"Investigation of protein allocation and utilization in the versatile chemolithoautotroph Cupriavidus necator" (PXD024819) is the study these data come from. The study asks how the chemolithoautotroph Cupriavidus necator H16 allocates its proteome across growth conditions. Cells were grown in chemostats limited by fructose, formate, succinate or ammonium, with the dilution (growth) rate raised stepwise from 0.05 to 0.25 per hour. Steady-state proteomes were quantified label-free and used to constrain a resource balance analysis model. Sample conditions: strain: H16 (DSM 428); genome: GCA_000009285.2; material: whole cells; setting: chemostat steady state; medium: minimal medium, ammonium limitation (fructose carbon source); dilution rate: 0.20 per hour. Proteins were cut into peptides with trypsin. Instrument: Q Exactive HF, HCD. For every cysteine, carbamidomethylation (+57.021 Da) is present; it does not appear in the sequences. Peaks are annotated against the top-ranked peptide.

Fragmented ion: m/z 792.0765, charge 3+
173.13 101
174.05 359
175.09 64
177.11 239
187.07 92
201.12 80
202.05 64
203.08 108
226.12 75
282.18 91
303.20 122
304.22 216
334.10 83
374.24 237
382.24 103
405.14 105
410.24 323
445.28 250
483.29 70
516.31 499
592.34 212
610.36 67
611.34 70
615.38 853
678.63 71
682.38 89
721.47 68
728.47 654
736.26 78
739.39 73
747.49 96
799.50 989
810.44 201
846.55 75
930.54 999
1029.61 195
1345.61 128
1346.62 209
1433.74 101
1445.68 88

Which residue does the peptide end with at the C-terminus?
K, lysine.

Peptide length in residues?
A total of 24 residues.

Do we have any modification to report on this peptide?
Yes. To report: oxidation on M10 and oxidation on W13.

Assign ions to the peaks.
internal TV-CO 173.13, internal MA-CO 175.09, internal AD 187.07, internal TV 201.12, internal MA 203.08, b3 226.12, internal APL 282.18, y3 303.20, y4 374.24, a5 382.24, b5 410.24, y5 445.28, y6 516.31, b7-H2O 592.34, b7 610.36, internal PLATVE 611.34, y7 615.38, y8 728.47, b8 739.39, y9 799.50, b9 810.44, y10 930.54, y11 1029.61, b13 1345.61, b13 M+1 1346.62

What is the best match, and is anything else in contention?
{"GAPLATVEAM(ox)ADW(ox)VMALVAAAGVK": 0.98}

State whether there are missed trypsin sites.
Missed cleavages: none.

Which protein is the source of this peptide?
Alpha/beta hydrolase (H16_A1312, Q0KC19), residues 66 to 89.